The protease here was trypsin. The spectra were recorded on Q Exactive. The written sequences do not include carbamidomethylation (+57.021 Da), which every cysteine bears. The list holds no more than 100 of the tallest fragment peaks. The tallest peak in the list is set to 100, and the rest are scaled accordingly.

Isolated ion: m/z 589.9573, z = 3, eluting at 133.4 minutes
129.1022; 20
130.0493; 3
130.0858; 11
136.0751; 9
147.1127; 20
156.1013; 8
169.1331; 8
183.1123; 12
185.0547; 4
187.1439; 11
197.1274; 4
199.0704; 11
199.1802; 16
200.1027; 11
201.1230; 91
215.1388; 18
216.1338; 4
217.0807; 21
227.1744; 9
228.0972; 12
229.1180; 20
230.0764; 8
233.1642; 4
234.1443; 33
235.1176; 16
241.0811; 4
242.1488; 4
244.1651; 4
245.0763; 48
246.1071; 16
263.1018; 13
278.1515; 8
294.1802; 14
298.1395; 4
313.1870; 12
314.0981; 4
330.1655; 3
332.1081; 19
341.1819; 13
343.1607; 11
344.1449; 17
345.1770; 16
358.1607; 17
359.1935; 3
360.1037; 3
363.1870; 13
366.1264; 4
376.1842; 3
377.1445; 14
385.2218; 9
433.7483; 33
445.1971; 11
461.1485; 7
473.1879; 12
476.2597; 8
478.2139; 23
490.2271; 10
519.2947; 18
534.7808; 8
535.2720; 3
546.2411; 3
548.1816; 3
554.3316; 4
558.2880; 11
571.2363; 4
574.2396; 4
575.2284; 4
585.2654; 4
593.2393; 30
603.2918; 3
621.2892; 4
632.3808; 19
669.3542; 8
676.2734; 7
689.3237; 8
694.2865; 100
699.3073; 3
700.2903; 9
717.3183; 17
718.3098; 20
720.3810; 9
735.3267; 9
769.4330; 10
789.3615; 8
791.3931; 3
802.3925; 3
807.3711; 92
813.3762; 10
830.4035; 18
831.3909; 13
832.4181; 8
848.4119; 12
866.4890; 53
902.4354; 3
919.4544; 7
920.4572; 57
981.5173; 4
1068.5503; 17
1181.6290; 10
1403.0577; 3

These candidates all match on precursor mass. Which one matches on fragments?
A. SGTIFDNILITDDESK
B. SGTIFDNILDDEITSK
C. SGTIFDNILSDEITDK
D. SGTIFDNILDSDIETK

SGTIFDNILITDDESK, listed as A. For the b and y ions, the match counts are 13 for A, 9 for B, 9 for C and 8 for D.

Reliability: 99%
Peak labels: 129.1022 is y(1)-H2O, 130.0858 is y(1)-NH3, 147.1127 is y(1), 187.1439 is int. TI-CO, 197.1274 is int. TI-H2O, 199.0704 is int. TD-H2O, 199.1802 is int. IL-CO, 215.1388 is int. TI, 216.1338 is y(2)-H2O, 217.0807 is int. TD, 227.1744 is int. IL, 228.0972 is b(3)-H2O, 230.0764 is int. DN, 234.1443 is y(2), 245.0763 is int. DE, 246.1071 is b(3), 263.1018 is int. FD, 314.0981 is int. TDD-H2O, 330.1655 is int. ITD, 332.1081 is int. TDD, 341.1819 is b(4)-H2O, 343.1607 is int. DNI, 345.1770 is y(3)-H2O, 359.1935 is b(4), 360.1037 is int. DDE, 363.1870 is y(3), 376.1842 is int. IFD, 377.1445 is int. FDN, 461.1485 is int. TDDE, 478.2139 is y(4), 490.2271 is int. IFDN, 575.2284 is y(5)-H2O, 593.2393 is y(5), 621.2892 is b(6), 676.2734 is y(6)-H2O, 694.2865 is y(6), 717.3183 is b(7)-H2O, 718.3098 is b(7)-NH3, 735.3267 is b(7), 789.3615 is y(7)-H2O, 807.3711 is y(7), 830.4035 is b(8)-H2O, 831.3909 is b(8)-NH3, 848.4119 is b(8), 920.4572 is y(8)
Probably co-isolated: DLDEILSDPHIGALMK (3+), giving 229.1180 is b(2), 278.1515 is y(2), 344.1449 is b(3), 473.1879 is b(4), 519.2947 is y(5), 632.3808 is y(6), 769.4330 is y(7), 866.4890 is y(8), 981.5173 is y(9), 1068.5503 is y(10), 1181.6290 is y(11)